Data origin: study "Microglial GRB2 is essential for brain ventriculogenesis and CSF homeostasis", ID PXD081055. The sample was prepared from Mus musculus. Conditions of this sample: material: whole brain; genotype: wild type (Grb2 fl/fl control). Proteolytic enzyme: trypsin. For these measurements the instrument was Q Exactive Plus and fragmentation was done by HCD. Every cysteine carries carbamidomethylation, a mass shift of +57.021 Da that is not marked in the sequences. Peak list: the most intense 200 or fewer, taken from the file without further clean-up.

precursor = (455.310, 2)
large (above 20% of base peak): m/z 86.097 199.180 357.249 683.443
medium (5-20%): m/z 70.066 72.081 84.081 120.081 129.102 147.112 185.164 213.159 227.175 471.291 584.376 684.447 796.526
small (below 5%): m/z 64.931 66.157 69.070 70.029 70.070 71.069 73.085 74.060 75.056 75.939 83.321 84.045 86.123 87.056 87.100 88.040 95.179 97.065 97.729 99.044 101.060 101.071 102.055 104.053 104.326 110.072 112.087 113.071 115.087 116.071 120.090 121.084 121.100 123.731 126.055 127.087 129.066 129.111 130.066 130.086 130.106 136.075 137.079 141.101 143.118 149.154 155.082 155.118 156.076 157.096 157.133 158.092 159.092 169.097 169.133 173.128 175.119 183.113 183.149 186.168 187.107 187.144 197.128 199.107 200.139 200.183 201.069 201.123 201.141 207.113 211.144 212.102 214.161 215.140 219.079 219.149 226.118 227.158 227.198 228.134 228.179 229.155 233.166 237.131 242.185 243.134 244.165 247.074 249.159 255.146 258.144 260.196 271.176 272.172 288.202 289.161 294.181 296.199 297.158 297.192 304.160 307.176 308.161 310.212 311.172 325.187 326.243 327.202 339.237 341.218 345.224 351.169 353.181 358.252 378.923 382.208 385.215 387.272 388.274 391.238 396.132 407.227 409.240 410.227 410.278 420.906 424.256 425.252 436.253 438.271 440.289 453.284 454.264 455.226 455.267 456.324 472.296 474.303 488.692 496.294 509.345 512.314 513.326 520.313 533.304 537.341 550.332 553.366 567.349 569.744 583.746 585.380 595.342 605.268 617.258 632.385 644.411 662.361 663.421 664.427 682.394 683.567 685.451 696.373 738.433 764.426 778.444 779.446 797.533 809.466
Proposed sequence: LLVLNPIK
Match confidence: 99%
PTMs: none | Cleavages seen: 7 of 7 | Protein's organism: Mus musculus
Labelled peaks:
147.112: y1
260.196: y2
357.249: y3
471.291: y4
584.376: y5
683.443: y6
796.526: y7
227.175: b2
326.243: b3
553.366: b5
129.102: y1-H2O
130.086: y1-NH3
242.185: y2-H2O
339.237: y3-H2O
453.284: y4-H2O
567.349: y5-NH3
199.180: a2
183.149: internal PI-CO
185.164: internal LV-CO
200.139: internal LN-CO
211.144: internal PI
212.102: internal NP
213.159: internal LV
228.134: internal LN
325.187: internal LNP
327.202: internal VLN
424.256: internal VLNP
438.271: internal LNPI
440.289: internal LVLN
70.066: immonium P
72.081: immonium V
84.081: immonium K-NH3
86.097: immonium L/I
87.056: immonium N
71.069: immonium P isotope
73.085: immonium V isotope
87.100: immonium L/I isotope
186.168: internal LV-CO isotope
200.183: a2 isotope
214.161: internal LV isotope
228.179: b2 isotope
358.252: y3 isotope
472.296: y4 isotope
585.380: y5 isotope
684.447: y6 isotope
685.451: y6 2nd isotope
797.533: y7 isotope